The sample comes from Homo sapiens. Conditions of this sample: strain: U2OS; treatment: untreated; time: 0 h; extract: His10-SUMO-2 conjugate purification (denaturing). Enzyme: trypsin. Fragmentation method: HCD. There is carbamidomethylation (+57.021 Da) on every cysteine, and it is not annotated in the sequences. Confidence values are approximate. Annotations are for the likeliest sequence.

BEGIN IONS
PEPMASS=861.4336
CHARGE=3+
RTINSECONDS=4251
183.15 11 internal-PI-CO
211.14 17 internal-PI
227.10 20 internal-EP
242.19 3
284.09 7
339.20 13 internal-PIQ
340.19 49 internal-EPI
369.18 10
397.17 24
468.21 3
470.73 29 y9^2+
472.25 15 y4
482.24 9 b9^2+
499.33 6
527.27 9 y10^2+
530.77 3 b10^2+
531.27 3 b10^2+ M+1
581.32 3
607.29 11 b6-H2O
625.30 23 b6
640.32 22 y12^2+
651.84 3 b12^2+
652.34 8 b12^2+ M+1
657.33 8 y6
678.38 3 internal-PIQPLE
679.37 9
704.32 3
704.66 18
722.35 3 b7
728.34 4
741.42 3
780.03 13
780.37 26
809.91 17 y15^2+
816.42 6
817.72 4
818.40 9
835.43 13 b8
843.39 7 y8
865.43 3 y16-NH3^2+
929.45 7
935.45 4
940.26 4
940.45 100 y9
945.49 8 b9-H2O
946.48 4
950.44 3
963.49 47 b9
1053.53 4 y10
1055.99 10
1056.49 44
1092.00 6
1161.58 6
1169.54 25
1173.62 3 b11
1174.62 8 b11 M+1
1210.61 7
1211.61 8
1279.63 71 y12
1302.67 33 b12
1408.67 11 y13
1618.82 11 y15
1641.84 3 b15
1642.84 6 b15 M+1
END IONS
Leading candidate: GHTVTEPIQPLEPELPGEGQPEAR isolated at M+1
How sure: 0.90
Modified residues: none | Matched intensity: 69% | Backbone bonds with an ion: 12 of 23